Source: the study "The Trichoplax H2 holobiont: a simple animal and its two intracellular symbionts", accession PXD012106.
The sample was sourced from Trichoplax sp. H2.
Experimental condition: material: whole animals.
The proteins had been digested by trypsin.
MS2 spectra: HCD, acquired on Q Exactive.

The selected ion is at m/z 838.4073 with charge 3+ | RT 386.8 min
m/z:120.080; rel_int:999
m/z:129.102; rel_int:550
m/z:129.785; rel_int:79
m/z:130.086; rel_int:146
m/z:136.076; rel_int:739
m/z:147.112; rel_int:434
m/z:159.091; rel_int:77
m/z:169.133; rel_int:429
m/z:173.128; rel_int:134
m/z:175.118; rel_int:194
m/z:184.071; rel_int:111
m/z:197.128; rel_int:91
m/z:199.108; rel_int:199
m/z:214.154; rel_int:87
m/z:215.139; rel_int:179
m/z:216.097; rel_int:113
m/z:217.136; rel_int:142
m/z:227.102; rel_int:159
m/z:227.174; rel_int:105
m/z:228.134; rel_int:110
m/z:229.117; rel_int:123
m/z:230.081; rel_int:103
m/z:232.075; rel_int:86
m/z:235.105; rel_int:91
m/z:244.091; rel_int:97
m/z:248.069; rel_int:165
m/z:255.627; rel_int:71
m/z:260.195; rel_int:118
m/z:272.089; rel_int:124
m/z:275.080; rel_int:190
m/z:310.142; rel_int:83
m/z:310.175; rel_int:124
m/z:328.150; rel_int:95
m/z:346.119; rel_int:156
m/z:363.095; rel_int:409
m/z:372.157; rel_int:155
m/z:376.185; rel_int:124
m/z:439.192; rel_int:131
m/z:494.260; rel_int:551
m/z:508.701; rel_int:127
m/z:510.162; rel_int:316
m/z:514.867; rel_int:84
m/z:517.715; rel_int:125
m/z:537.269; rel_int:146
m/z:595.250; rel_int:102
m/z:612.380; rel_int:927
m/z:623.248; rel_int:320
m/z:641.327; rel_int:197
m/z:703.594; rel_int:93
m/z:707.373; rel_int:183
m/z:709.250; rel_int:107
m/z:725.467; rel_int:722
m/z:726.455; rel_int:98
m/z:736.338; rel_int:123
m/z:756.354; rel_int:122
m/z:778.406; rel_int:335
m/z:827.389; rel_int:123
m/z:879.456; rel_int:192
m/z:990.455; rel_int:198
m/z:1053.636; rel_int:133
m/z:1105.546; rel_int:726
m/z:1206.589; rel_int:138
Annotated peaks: y1 (147.112), y4 (537.269), y6 (707.373), y7 (778.406), y8 (879.456), y10 (1105.546), y11 (1206.589), b2 (248.069), b3 (363.095), b4 (510.162), b5 (623.248), b6 (736.338), y1-H2O (129.102), y1-NH3 (130.086), a5 (595.250), TPE internal (328.150), NC(cam)A internal (346.119), DFI internal (376.185), imm. F (120.080)
Peptide: SC(cam)DFIIINC(cam)ALTPETAGLFNEK
Confidence in the match: 99%
Close rivals: none in contention
Backbone bonds with an ion: 12 of 21; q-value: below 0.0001; Order not shown by the fragments: S1-C2, I7-L11, P13-E14, G17-L18, F19-E21